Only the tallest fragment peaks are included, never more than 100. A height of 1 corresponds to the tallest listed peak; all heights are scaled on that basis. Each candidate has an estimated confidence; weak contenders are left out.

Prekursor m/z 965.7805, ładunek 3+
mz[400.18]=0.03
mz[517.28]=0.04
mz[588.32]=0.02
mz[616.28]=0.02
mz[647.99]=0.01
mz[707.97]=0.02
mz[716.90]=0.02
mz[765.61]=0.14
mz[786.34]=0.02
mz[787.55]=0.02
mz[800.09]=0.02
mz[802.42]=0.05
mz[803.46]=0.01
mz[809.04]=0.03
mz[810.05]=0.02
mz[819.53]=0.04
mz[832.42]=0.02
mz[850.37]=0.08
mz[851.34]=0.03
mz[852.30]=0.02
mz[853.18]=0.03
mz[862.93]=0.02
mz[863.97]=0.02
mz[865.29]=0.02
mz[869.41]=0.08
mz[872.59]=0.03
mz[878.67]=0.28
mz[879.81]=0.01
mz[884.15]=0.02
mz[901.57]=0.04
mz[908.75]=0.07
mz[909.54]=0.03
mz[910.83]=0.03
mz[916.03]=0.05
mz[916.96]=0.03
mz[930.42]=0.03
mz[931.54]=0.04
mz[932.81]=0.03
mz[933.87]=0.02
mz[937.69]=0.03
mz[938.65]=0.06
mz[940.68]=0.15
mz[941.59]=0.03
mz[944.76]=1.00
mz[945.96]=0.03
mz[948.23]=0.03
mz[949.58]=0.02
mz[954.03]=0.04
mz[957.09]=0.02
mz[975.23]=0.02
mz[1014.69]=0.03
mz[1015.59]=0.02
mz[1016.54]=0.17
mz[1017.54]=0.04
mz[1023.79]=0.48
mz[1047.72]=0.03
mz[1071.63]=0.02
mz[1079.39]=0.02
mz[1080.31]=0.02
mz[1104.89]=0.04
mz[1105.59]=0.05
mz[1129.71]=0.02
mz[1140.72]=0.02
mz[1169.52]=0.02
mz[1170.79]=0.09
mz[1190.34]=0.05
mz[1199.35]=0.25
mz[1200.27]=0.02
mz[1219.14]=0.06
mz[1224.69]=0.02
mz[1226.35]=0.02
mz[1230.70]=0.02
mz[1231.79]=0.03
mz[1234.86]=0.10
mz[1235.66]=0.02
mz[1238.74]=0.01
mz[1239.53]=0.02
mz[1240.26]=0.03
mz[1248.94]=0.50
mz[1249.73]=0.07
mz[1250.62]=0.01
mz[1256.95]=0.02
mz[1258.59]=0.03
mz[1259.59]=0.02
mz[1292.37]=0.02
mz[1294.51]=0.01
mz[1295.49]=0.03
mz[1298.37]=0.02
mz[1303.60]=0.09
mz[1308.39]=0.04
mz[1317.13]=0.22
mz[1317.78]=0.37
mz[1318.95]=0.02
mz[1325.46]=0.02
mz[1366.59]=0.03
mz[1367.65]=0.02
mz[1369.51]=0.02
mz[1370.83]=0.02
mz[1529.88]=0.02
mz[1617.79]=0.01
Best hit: [TMT6plex]-ASEVGEVDLERDSSLGGDYMGVHPM[Oxidation] (prob. 95%)
Chemical formula: C118[13C]4H192N31[15N]O45S2
Error: -2.4 ppm
Intensity explained: 46%
Cleavages seen: 16 of 24
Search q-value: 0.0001
Source protein: Bile acid-CoA:amino acid N-acyltransferase (Baat, Q63276)
Organism: Rattus norvegicus
Peptide ends: one end was not made by the enzyme
Ions assigned:
  1248.94 b22²⁺
  1023.79 b18²⁺
  878.67 b23³⁺
  1199.35 b21²⁺
  1317.13 b23²⁺
  1016.54 b8
  940.68 y17²⁺
  765.61 b12²⁺
  1170.79 b20²⁺
  850.37 y7
  802.42 b6
  1017.54 b8 iso1
  819.53 y15²⁺
  517.28 b3
  901.57 b7
  1258.59 b10
  1366.59 y13
  1047.72 y19²⁺
  937.69 b16²⁺
  809.04 b13²⁺
  400.18 y3
  851.34 y7 iso1
  1529.88 b12
  1140.72 y21²⁺
  707.97 b11²⁺
  1298.37 y24²⁺
  1367.65 y13 iso1
  1259.59 b10 iso1
  803.46 b6 iso1

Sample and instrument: The sample was taken from Rattus norvegicus. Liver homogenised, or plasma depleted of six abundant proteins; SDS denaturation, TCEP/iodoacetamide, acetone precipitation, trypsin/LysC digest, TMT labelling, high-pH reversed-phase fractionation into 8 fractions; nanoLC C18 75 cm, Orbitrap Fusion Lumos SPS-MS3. Sample conditions: strain: Han Wistar (RjHan:WI); time: 12 weeks on diet; diet: CDAA and CSAA animals mixed in one TMT plex. The peptides result from digestion with trypsin. For these measurements the instrument was Orbitrap Fusion Lumos and fragmentation was done by CID. Expect fragment mass errors of up to 0.5 m/z.